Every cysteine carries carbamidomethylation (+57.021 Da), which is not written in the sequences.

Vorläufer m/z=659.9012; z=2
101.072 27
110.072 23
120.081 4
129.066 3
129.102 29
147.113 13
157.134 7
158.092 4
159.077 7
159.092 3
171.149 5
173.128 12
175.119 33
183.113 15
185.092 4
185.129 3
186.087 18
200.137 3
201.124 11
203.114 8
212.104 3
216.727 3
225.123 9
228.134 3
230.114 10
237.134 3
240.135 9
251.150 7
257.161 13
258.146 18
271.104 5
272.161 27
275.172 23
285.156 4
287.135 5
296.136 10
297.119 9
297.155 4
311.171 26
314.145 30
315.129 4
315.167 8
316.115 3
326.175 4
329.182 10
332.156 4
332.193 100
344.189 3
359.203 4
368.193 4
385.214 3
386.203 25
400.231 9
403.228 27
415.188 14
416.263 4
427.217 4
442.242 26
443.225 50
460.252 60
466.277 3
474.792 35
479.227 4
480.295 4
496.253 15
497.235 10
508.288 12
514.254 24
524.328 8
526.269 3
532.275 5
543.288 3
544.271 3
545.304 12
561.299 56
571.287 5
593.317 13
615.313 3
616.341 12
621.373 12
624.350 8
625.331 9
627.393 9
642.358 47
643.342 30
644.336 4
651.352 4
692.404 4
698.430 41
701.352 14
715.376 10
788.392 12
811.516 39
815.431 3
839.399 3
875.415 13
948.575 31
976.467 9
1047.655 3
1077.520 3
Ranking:
1) TGLVHLALNKPR, 0.99
Mods: none; Chemical formula: C59H103N19O15; Theoretical neutral mass: 1317.7881 Da; Bonds covered: 7 of 11; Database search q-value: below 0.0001; Protein match: Pseudouridine synthase (rluB, Q0RNI8); Observed mass: 1317.788 Da
Labelled peaks: 698.43: y6 | 811.52: y7 | 474.79: y8++ | 175.12: y1 | 948.58: y8 | 272.16: b3 | 110.07: imm H | 508.29: b5 | 621.37: b6 | 627.39: y5 | 159.08: b2 | 692.40: b7 | 158.09: y1-NH3 | 480.30: a5 | 466.28: y8-NH3++

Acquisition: Taxonomy: Frankia alni ACN14a. Sample details: strain: ACN14a. Protease for the digest: trypsin. The peptides were measured on Q Exactive.